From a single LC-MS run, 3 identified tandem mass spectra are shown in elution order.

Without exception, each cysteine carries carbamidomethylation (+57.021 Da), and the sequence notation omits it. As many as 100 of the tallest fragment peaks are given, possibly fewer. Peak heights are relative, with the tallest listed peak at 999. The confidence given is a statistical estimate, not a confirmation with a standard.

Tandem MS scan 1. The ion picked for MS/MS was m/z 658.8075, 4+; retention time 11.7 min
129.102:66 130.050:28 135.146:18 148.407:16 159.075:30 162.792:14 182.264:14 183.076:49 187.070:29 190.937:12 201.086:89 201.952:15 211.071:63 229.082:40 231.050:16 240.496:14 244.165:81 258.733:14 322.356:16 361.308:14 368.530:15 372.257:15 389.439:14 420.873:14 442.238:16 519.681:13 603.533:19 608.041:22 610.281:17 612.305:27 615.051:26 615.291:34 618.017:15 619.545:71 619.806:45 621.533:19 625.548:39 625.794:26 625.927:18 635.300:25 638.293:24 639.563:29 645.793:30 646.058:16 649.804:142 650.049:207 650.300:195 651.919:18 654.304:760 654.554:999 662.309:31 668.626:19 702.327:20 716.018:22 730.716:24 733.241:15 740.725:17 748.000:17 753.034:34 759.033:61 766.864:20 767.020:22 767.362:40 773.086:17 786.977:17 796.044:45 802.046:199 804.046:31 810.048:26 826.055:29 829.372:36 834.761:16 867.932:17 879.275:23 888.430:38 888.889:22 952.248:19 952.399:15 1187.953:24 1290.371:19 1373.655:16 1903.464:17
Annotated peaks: 244.165: y2 +PK, 372.257: y3 +K, 888.430: y7, 702.327: y11++, 635.300: y15+++, 716.018: y17+++ +NK, 759.033: y18+++ +E, 802.046: y19+++ +E, 619.545: y20++++ +A, 229.082: b2 +[Acetyl]-DA, 615.291: b10++, 829.372: b20+++, 129.102: y1-H2O, 211.071: b2-H2O, 130.050: a1, 201.086: a2, 654.304: prec-H2O++++, 654.554: prec-NH3++++
Potential peptides:
1) [Acetyl]-DAEENKKEDKEKEEEEEEKPK (prob. 0.90)
Intensity explained: 59%

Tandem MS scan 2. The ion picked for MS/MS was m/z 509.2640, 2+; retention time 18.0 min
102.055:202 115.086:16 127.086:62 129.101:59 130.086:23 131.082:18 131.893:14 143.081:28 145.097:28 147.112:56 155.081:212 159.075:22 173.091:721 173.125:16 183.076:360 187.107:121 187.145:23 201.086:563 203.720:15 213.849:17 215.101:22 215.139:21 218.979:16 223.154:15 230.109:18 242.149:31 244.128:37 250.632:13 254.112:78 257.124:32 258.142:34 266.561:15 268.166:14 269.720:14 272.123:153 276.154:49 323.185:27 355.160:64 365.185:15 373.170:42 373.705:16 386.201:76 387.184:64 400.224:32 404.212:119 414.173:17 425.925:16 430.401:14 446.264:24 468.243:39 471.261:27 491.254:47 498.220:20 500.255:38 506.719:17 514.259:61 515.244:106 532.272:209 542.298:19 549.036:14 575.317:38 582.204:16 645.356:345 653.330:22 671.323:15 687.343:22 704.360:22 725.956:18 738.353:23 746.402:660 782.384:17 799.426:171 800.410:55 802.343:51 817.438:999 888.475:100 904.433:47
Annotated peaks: 147.112: y1 +K, 276.154: y2 +E, 404.212: y3 +Q, 532.272: y4 +Q, 645.356: y5 +L, 746.402: y6 +T, 373.705: y6++, 817.438: y7 +A, 888.475: y8 +A, 201.086: b2 +[Acetyl]-SA, 272.123: b3 +A, 373.170: b4 +T, 129.101: y1-H2O, 130.086: y1-NH3, 258.142: y2-H2O, 386.201: y3-H2O, 387.184: y3-NH3, 514.259: y4-H2O, 515.244: y4-NH3, 799.426: y7-H2O, 800.410: y7-NH3, 183.076: b2-H2O, 254.112: b3-H2O, 355.160: b4-H2O, 468.243: b5-H2O, 102.055: a1, 173.091: a2, 244.128: a3, 500.255: prec-H2O++, 115.086: internal-AA-CO, 143.081: internal-AA, 187.145: internal-TL-CO, 215.139: internal-TL, 242.149: internal-LQ, 257.124: internal-QQ
Potential peptides:
1) [Acetyl]-SAATLQQEK (prob. 0.99)
Intensity explained: 82%

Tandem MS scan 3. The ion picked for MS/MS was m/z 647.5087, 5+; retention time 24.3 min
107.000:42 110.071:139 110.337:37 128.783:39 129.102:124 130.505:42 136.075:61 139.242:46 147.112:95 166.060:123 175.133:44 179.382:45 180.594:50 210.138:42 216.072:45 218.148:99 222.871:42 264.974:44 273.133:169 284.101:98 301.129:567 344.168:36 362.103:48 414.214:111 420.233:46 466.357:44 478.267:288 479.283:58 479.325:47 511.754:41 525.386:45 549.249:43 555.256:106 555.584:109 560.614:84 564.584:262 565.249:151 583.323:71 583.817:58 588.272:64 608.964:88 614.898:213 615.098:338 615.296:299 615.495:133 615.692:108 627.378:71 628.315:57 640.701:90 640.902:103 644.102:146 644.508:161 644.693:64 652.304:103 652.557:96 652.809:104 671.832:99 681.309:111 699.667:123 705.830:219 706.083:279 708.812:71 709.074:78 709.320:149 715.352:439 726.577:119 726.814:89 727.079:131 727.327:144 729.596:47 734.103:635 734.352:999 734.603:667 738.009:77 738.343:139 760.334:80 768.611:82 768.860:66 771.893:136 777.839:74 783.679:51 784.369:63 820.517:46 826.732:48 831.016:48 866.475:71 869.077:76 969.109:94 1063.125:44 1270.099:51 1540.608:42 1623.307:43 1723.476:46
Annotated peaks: 147.112: y1 +K, 218.148: y2 +A, 627.378: y6, 478.267: y9++ +GRD, 671.832: y13++, 715.352: y14++ +S, 771.893: y15++ +I, 560.614: y16+++ +H, 699.667: y21+++, 738.009: y22+++ +D, 614.898: y29^5, 301.129: b2 +YH, 414.214: b3 +L, 511.754: b8++, 777.839: b14++, 564.584: b15+++ +H, 760.334: b21+++, 129.102: y1-H2O, 273.133: a2, 644.102: prec-NH3^5, 110.071: immonium H, 136.075: immonium Y, 615.098: y29^5 13C, 615.296: y29^5 13C2, 615.495: y29^5 13C3, 738.343: y22+++ 13C
Potential peptides:
1) YHLVDKEHDSGEGSHISGQSN[Deamidated]GRDPQALAK (prob. 0.85)
2) YHLVDKEHDSGEGSHISGQ[Deamidated]SNGRDPQALAK (prob. 0.05)
Intensity explained: 38%

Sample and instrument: Derived from Homo sapiens. Peptides were produced with trypsin as the protease. These are HCD spectra.